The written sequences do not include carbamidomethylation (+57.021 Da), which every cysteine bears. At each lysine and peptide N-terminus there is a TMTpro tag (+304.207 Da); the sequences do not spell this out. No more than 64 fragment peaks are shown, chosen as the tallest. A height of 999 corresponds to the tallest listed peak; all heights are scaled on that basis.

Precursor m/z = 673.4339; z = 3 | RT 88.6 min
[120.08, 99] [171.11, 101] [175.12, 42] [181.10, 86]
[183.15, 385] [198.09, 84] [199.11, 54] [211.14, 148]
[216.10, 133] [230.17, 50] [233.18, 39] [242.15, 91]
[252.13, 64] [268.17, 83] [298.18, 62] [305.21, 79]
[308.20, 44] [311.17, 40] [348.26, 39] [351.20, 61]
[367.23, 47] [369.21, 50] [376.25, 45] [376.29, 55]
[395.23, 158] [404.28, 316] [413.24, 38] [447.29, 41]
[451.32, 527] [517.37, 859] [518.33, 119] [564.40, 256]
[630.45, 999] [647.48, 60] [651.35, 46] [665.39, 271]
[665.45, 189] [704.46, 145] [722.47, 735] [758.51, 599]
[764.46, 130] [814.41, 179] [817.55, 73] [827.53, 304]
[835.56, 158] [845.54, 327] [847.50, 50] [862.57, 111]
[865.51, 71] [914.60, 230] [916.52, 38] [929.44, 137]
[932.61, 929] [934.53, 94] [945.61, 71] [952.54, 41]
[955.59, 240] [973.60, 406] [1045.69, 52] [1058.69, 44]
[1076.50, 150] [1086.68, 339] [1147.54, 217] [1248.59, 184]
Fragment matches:
ion	m/z
y1 +K	451.32
y2 +L	564.40
y3 +T	665.45
y4 +G	722.47
y5 +I	835.56
y6 +P	932.61
y7 +L	1045.69
b1 +V	404.28
b2 +I	517.37
b3 +I	630.45
b4 +Q	758.51
b5 +S	845.54
b6 +Q	973.60
b7 +L	1086.68
y4-H2O	704.46
y5-H2O	817.55
y6-H2O	914.60
b5-H2O	827.53
b6-H2O	955.59
a1	376.29
a6	945.61
a7	1058.69
internal IG	171.11
internal LP-CO	183.15
internal QS-H2O	198.09
internal LP	211.14
internal QS	216.10
internal IQ	242.15
internal PIG	268.17
internal PIGT	369.21
whole tag	305.21
First choice: VIIQSQLPIGTLK (prob. 0.50); or VILQSQLPIGTLK (prob. 0.50)
Observed mass: 2017.280 Da

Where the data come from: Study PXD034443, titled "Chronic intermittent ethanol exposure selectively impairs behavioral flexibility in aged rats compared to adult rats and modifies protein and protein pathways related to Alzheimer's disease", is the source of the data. Organism: Rattus norvegicus. Recorded for this sample: material: hippocampus; time: aged (70 weeks old at start); tmt mix: ethanol gavage and water gavage rats; fraction: 23. Proteolytic enzyme: trypsin. Data were collected on Q Exactive HF.